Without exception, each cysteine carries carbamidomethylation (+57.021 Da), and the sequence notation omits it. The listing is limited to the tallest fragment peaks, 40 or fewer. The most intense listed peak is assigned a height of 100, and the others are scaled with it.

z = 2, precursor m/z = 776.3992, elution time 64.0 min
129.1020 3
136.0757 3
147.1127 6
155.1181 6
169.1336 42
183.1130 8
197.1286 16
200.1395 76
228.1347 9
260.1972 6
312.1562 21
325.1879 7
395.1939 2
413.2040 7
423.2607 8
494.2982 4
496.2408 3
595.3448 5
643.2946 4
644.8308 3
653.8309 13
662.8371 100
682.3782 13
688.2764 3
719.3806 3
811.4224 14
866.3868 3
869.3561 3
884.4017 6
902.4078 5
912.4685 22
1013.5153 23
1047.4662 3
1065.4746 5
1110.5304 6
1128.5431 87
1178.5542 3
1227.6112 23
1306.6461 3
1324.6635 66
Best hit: NLPVDTTESTAYLK
Reliability: very high, 99%
Modifications: none
Chemical formula: C68H110N16O25
Monoisotopic mass: 1550.7828 Da
Precursor mass error: +0.7 ppm
Explained intensity: 92%
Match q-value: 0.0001
Organism: Pisum sativum
Observed mass: 1550.784 Da
Matched peaks:
| m/z | ion |
|---|---|
| 147.1127 | y(1) +K |
| 260.1972 | y(2) +L |
| 423.2607 | y(3) +Y |
| 494.2982 | y(4) +A |
| 595.3448 | y(5) +T |
| 682.3782 | y(6) +S |
| 811.4224 | y(7) +E |
| 912.4685 | y(8) +T |
| 1013.5153 | y(9) +T |
| 1128.5431 | y(10) +D |
| 1227.6112 | y(11) +V |
| 1324.6635 | y(12) +P |
| 662.8371 | y(12)^2 |
| 719.3806 | y(13)^2 +L |
| 228.1347 | b(2) +NL |
| 325.1879 | b(3) +P |
| 129.1020 | y(1)-H2O |
| 1110.5304 | y(10)-H2O |
| 1306.6461 | y(12)-H2O |
| 653.8309 | y(12)-H2O^2 |
| 200.1395 | a(2) |
| 169.1336 | internal PV-CO |
| 197.1286 | internal PV |
| 312.1562 | internal PVD |
| 413.2040 | internal PVDT |
| 643.2946 | internal PVDTTE |
| 136.0757 | immonium Y |

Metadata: Sample species: Lathyrus oleraceus. Recorded for this sample: material: chloroplast membrane fraction; extract: sucrose gradient membrane fraction, in-gel tryptic digest. The peptides result from digestion with trypsin. Which instrument? Orbitrap Eclipse.